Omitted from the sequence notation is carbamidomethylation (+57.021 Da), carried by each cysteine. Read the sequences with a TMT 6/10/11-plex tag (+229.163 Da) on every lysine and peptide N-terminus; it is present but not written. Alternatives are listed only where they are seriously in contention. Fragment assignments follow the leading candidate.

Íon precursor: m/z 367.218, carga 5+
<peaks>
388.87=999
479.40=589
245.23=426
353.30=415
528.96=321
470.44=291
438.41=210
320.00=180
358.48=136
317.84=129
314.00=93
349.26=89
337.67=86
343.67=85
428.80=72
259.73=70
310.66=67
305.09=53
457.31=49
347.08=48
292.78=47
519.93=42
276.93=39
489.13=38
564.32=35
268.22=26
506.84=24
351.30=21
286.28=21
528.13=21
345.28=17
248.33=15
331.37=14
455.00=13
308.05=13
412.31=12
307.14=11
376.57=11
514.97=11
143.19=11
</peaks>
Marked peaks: y4(2+) = 268.22, y5(2+) = 317.84, y7(2+) = 388.87, y8(2+) = 438.41, b5(2+) = 428.80, b6(2+) = 479.40, b7(2+) = 528.96, b8(2+) = 564.32, y6(2+) or b7(3+) = 353.30, y12(3+) or b6-H2O(2+) = 470.44
Assignment: HGRYLTVAAVFRGR (confidence 0.99)
Formula: C80[13C]4H135N26[15N]O19
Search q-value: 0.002
Residues whose order the peaks leave open: H1-L5, F11-R14

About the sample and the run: Sample: Homo sapiens. The sample: material: cells; health: high grade serous ovarian cancer; extract: acetyl-lysine peptide enrichment (acetylome); multiplexed conditions: cell line pairs (platinum-sensitive and resistant), carboplatin 8 h, 24 h or vehicle, plus bridge channel. Enzymatic digestion was performed using trypsin. For these measurements the instrument was Orbitrap Fusion and fragmentation was done by CID. Fragment tolerance: 0.5 m/z.